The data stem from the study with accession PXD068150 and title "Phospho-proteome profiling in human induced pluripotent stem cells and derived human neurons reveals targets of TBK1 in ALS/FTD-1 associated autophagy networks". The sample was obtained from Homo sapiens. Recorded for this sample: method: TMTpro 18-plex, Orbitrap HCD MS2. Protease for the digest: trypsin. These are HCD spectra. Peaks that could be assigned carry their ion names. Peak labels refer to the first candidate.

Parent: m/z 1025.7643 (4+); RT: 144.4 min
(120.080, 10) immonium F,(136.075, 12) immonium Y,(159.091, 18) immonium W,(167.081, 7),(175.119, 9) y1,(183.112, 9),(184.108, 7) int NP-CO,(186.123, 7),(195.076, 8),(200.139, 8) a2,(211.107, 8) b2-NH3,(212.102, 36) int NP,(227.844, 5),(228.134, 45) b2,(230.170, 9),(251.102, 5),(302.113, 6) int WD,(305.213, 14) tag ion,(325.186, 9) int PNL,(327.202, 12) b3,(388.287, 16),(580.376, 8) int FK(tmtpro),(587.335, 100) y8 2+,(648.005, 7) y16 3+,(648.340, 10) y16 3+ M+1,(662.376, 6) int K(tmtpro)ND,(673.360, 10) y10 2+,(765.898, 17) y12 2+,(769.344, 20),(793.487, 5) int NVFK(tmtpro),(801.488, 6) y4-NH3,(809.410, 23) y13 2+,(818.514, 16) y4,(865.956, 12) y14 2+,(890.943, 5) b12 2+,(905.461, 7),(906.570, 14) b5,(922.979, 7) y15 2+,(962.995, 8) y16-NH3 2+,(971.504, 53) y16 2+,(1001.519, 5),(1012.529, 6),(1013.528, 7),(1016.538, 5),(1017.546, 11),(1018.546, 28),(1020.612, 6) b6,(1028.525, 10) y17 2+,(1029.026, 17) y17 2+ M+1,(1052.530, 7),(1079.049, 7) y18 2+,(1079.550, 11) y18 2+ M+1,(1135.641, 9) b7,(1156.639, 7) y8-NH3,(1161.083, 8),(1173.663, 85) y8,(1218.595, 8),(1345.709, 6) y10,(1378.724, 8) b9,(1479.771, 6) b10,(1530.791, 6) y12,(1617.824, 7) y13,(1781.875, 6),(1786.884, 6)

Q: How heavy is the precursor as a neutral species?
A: (m/z − 1.00728) × 4 = 4099.028 Da.

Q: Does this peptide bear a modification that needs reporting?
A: Yes, as follows: a TMTpro tag on K5 and a TMTpro tag on K30.

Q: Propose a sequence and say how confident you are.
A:
1. LNVFK(tmtpro)NDQDTWDYTNPNLSGQGDPGSNPNK(tmtpro)R: 99%

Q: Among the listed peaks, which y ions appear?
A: y1, y4, y8, y10, y12, y13, y14, y15, y16, y17 and y18.

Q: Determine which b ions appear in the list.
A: b2, b3, b5, b6, b7, b9, b10 and b12.